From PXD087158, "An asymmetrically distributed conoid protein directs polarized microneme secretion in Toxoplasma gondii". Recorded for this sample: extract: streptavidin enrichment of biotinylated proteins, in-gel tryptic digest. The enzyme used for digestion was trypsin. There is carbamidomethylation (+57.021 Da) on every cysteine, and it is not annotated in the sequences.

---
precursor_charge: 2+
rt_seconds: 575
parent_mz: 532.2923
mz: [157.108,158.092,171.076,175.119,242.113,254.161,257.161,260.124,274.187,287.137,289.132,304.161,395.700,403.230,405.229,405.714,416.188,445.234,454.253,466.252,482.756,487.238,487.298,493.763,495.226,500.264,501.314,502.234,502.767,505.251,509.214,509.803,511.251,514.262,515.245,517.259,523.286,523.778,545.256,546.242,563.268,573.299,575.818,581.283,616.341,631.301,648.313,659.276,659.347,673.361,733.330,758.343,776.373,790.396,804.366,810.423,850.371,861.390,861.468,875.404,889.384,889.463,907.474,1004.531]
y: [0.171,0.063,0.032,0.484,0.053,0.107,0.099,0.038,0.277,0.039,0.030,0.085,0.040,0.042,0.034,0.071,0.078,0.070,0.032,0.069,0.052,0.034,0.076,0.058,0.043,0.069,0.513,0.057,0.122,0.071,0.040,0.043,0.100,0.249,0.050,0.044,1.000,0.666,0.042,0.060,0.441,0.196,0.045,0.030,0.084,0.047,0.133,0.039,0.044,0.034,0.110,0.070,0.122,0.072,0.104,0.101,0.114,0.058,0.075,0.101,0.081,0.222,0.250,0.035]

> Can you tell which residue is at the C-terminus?
Arginine, R.

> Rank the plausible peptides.
RPHGN(deam)GGIVR (confident)

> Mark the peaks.
- y1, 175.119
- y2, 274.187
- y5, 501.314
- y6, 616.341
- y7, 673.361
- y8, 810.423
- y8²⁺, 405.714
- y9, 907.474
- b2, 254.161
- b5, 563.268
- b8, 790.396
- b8²⁺, 395.700
- b9, 889.463
- b9²⁺, 445.234
- y1-H2O, 157.108
- y1-NH3, 158.092
- y2-NH3, 257.161
- b5-H2O, 545.256
- b5-NH3, 546.242
- a9, 861.468
- precursor-H2O²⁺, 523.286
- precursor-NH3²⁺, 523.778

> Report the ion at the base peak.
Identity of m/z 523.286: precursor-H2O²⁺ - the whole peptide after loss of water.